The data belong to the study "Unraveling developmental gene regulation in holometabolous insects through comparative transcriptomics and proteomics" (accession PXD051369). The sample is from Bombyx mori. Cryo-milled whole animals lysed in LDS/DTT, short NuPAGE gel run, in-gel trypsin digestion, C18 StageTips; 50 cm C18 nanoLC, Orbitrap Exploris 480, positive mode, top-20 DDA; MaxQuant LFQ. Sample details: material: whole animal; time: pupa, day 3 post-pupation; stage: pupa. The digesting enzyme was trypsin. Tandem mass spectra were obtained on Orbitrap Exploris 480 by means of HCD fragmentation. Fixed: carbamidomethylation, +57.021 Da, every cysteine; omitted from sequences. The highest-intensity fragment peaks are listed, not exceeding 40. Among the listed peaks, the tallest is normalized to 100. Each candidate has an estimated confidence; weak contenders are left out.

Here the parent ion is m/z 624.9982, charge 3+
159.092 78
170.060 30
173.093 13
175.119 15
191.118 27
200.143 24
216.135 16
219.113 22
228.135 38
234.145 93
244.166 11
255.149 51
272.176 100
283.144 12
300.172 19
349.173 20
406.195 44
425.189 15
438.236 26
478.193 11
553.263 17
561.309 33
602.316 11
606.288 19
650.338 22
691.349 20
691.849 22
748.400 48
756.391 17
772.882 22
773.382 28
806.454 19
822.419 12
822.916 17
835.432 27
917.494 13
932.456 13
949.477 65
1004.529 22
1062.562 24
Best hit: TATKPQEISGPITSLSDK
Estimated confidence: 0.85
Mods: none
Theoretical neutral mass: 1871.9840 Da
Mass error: -6.0 ppm
Backbone bonds with an ion: 6 of 17
Protein match: Gelsolin-like domain-containing protein (A0A8R2HNI6)
Protein positions: 20-37
Observed mass: 1871.973 Da
Stretches of unproven order: T1-A2, T3-E7, G10-I12, T13-L15, S16-K18
Assignments: {"b2": 173.093, "y3": 349.173, "y6": 650.338, "b7": 756.391, "y9": 917.494, "y10": 1004.529}
Apparently also in the isolation window: WLNSPNVYQK, 2+, precursor 624.82. Ions: b2 300.172, y3 438.236, y6 748.400, y7 835.432, y8 949.477, y9 1062.562